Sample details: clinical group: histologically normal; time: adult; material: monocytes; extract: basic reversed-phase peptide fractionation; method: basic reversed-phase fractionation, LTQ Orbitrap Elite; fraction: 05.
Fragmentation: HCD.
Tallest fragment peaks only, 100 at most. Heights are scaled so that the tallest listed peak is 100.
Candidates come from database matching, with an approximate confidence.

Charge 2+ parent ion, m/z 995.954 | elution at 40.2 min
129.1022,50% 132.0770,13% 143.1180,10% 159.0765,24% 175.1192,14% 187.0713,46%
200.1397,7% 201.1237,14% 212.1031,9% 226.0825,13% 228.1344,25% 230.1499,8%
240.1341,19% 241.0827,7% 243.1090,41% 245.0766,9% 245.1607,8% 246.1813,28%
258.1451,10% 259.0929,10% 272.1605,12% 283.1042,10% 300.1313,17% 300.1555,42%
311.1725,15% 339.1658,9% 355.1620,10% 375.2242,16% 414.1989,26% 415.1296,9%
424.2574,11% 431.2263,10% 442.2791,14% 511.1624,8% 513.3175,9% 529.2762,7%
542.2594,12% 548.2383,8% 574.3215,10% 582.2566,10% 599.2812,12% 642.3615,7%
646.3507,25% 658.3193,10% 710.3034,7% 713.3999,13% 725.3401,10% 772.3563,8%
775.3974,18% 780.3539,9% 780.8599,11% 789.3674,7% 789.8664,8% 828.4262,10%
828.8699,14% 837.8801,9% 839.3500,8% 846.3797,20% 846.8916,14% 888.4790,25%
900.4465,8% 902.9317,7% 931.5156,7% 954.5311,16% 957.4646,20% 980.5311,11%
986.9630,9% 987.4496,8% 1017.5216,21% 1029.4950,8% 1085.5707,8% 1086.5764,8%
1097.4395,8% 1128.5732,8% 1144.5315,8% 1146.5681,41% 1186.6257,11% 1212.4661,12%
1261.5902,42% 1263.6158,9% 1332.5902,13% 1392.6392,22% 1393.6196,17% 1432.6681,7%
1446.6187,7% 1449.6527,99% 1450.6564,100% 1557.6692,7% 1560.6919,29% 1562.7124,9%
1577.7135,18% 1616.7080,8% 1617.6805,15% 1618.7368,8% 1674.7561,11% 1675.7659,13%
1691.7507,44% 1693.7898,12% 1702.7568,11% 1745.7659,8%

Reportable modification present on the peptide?
Nope.

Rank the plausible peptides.
  DAINQGMDEELERDEKV (99%)

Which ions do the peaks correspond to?
1450.6564 -> y12 isotope | 1449.6527 -> y12 | 187.0713 -> b2 | 1691.7507 -> y14 | 300.1555 -> b3 | 1261.5902 -> y10 | 1146.5681 -> y9 | 243.1090 -> internal NQ | 1560.6919 -> y13-NH3 | 246.1813 -> y2 | 414.1989 -> b4 | 888.4790 -> y7 | 646.3507 -> y5 | 228.1344 -> internal IN | 159.0765 -> a2 | 1392.6392 -> y11 | 1017.5216 -> y8 | 846.3797 -> y14(2+) | 240.1341 -> internal EK-H2O | 775.3974 -> y6 | 1577.7135 -> y13 | 300.1313 -> internal NQG | 375.2242 -> y3 | 542.2594 -> b5 | 272.1605 -> a3 | 599.2812 -> b6 | 780.8599 -> y13-NH3(2+) | 725.3401 -> y12(2+) | 259.0929 -> internal EE | 258.1451 -> internal EK | 582.2566 -> b6-NH3 | 245.0766 -> internal DE | 837.8801 -> y14-NH3(2+) | 780.3539 -> y13-H2O(2+) | 986.9630 -> p-H2O(2+) | 987.4496 -> p-NH3(2+) | 789.8664 -> y13(2+) isotope | 1616.7080 -> b14 | 230.1499 -> internal EK-CO | 902.9317 -> y15(2+) | 529.2762 -> internal RDEK | 241.0827 -> internal EE-H2O | 200.1397 -> internal IN-CO | 789.3674 -> y13(2+)

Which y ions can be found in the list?
y2, y3, y5, y6, y7, y8, y9, y10, y11, y12, y13, y14 and y15.

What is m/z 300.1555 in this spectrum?
The peak at m/z 300.1555 is b3: the first 3 residues (DAI), charge 1+.

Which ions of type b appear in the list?
b2, b3, b4, b5, b6 and b14.